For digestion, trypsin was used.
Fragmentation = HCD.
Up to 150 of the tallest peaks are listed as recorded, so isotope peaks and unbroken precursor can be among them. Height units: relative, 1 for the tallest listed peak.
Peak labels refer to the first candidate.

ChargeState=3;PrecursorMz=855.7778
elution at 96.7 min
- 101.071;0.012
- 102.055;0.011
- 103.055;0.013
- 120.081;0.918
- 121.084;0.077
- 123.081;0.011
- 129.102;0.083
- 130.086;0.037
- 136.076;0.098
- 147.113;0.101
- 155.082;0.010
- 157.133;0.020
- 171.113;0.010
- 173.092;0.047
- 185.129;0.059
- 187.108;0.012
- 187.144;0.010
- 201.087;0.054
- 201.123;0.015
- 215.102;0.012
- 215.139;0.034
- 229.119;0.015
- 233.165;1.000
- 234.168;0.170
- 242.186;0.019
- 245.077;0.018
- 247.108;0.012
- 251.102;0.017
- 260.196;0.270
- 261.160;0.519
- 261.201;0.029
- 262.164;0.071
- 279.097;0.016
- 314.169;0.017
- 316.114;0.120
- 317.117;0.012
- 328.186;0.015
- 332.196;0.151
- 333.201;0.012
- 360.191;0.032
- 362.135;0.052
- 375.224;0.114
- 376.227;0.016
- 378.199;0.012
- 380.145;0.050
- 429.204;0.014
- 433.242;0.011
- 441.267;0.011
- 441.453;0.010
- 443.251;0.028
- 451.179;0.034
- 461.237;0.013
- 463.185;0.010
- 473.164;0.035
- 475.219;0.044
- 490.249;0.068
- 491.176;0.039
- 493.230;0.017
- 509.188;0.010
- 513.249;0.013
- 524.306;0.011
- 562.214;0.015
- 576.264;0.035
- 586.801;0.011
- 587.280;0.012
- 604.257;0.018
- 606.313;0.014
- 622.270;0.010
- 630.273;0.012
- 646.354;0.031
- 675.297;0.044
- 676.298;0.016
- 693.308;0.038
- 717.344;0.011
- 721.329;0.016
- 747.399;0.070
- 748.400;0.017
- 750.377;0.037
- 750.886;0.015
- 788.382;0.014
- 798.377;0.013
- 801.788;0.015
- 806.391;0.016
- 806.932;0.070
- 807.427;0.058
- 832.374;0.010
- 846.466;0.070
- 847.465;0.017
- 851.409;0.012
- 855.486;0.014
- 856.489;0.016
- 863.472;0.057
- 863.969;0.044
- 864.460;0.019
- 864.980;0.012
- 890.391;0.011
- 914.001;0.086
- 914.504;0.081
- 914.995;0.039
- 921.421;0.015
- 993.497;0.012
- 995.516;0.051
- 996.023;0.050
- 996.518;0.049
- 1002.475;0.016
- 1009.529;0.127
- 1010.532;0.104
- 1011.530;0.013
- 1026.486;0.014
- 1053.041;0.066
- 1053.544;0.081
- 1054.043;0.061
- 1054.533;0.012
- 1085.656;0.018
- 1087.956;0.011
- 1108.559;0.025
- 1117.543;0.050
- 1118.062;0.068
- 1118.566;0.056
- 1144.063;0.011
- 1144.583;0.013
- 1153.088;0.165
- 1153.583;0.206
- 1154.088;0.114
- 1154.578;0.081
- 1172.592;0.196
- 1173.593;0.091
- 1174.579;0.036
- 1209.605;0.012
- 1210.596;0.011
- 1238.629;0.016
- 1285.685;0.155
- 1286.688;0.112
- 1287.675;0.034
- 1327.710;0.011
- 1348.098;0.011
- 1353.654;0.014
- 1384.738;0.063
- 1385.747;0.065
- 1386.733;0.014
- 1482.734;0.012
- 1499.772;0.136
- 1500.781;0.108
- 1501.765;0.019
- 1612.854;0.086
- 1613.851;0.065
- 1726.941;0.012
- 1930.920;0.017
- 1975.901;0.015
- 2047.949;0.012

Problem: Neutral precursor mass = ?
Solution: That works out to 2564.312 Da: (m/z − 1.00728) × 3.

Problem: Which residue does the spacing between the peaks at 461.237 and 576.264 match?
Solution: The distance between the peaks is 115.027, which fits the residue mass of aspartate (D), 115.027.

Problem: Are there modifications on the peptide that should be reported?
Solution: None to report.

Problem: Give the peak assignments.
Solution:
- 147.113: y1
- 260.196: y2
- 375.224: y3
- 490.249: y4
- 646.354: y5
- 747.399: y6
- 846.466: y7
- 1009.529: y8
- 1172.592: y9
- 586.801: y9^2
- 1285.685: y10
- 1384.738: y11
- 1499.772: y12
- 1612.854: y13
- 806.932: y13^2
- 863.472: y14^2
- 914.001: y15^2
- 995.516: y16^2
- 1053.041: y17^2
- 1153.088: y19^2
- 261.160: b2
- 332.196: b3
- 461.237: b4
- 576.264: b5
- 129.102: y1-18
- 130.086: y1-17
- 242.186: y2-18
- 1482.734: y12-17
- 1108.559: y18-18^2
- 1144.063: y19-18^2
- 233.165: a2
- 433.242: a4
- 157.133: internal-LA-28
- 173.092: internal-AE-28
- 185.129: internal-LA
- 187.108: internal-DV-28
- 187.144: internal-TL-28
- 201.087: internal-AE
- 201.123: internal-VT
- 215.102: internal-DV
- 215.139: internal-TL
- 229.119: internal-LD
- 245.077: internal-ED
- 251.102: internal-DY-28
- 279.097: internal-DY
- 314.169: internal-LAE
- 316.114: internal-AED
- 328.186: internal-LDV
- 360.191: internal-YTL-18
- 362.135: internal-DYT-18
- 378.199: internal-YTL
- 380.145: internal-DYT
- 441.267: internal-LLDV
- 443.251: internal-TLLD
- 493.230: internal-DYTL
- 509.188: internal-EDYT
- 102.055: imm(E)
- 120.081: imm(F)
- 136.076: imm(Y)
- 121.084: imm(F) 13C
- 234.168: a2 13C
- 261.201: y2 13C
- 262.164: b2 13C
- 317.117: internal-AED 13C
- 333.201: b3 13C
- 376.227: y3 13C
- 748.400: y6 13C
- 807.427: y13^2 13C
- 847.465: y7 13C
- 863.969: y14^2 13C
- 914.504: y15^2 13C
- 996.023: y16^2 13C
- 996.518: y16^2 13C2
- 1010.532: y8 13C
- 1011.530: y8 13C2
- 1053.544: y17^2 13C
- 1054.043: y17^2 13C2
- 1153.583: y19^2 13C
- 1154.088: y19^2 13C2
- 1173.593: y9 13C
- 1286.688: y10 13C
- 1385.747: y11 13C
- 1500.781: y12 13C
- 1613.851: y13 13C

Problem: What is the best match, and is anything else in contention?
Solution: FLAEDYTLLDVLYYVTRDDLK
How sure: high

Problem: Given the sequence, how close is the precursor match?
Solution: The deviation from the calculated m/z of 855.7756 is +2.6 ppm.

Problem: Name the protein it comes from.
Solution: Mitogen-activated protein kinase kinase kinase 5 (MAP3K5, Q99683), residues 1330 to 1350.

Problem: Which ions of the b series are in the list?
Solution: b2, b3, b4 and b5.

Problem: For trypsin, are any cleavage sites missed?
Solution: 1 found, after R17.